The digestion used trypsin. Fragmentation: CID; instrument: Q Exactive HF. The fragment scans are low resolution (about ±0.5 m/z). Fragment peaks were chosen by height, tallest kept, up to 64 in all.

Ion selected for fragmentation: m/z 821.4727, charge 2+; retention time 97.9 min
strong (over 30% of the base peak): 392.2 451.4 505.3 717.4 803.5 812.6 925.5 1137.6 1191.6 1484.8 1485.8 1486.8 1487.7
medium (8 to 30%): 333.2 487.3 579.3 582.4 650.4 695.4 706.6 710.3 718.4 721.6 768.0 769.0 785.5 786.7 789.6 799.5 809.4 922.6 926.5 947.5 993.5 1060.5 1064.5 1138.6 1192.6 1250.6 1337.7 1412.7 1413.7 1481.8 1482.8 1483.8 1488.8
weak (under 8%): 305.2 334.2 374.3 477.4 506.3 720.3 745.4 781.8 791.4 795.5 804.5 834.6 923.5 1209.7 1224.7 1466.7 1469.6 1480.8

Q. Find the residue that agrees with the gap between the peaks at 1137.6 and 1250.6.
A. The gap comes to 113.0. The residue that fits is leucine or isoleucine (L/I), residue mass 113.1.

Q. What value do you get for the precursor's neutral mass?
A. Evaluating 2 × (m/z − 1.00728) gives 1640.931 Da.

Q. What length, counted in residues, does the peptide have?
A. It has 9 residues.

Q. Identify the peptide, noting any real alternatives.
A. (+304.21)-SLPDTELMK(+304.21), probability 0.99

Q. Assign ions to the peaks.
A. 392.2 b(1), 451.4 y(1), 477.4 a(2), 487.3 b(2)-H2O, 505.3 b(2), 506.3 b(2)+i, 582.4 y(2), 695.4 y(3), 717.4 b(4), 718.4 b(4)+i, 812.6 precursor-H2O²⁺, 925.5 y(5), 926.5 y(5)+i, 947.5 b(6), 1060.5 b(7), 1137.6 y(7), 1138.6 y(7)+i, 1191.6 b(8), 1192.6 b(8)+i, 1250.6 y(8)

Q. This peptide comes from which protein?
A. Proliferation marker protein Ki-67 (MKI67, P46013), residues 969 to 977.

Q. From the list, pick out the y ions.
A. y1, y2, y3, y5, y7 and y8.

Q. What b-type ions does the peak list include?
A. b1, b2, b4, b6, b7 and b8.